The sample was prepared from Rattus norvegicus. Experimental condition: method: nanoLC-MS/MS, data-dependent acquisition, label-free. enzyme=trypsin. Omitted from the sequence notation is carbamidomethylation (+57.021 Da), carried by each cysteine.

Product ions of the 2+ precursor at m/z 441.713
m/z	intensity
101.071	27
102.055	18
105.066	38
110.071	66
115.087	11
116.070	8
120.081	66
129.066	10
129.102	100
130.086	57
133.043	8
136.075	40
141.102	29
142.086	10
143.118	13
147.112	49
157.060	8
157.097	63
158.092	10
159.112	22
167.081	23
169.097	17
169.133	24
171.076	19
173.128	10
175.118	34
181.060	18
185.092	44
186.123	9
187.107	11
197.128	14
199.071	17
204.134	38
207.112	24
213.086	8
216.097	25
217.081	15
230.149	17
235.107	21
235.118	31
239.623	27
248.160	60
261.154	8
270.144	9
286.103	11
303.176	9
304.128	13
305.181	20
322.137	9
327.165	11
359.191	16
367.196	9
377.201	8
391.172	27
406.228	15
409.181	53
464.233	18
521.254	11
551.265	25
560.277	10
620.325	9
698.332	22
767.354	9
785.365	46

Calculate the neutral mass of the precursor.
By the relation M = (m/z − 1.00728) × 2, M is 881.411 Da.

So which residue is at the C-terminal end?
It is lysine (K).

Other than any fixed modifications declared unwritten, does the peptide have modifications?
None to report.

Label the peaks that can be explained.
129.102 = y(1)-H2O | 120.081 = immonium F | 157.097 = a(2) | 248.160 = y(2) | 130.086 = y(1)-NH3 | 147.112 = y(1) | 785.365 = y(7) | 185.092 = b(2) | 551.265 = y(5) | 167.081 = b(2)-H2O | 698.332 = y(6) | 464.233 = y(4) | 102.055 = immonium E | 230.149 = y(2)-H2O | 359.191 = y(3)-H2O | 304.128 = internal SFS-H2O | 767.354 = y(7)-H2O | 322.137 = internal SFS | 377.201 = y(3)

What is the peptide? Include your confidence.
#1 PSFSSETK, probability 99%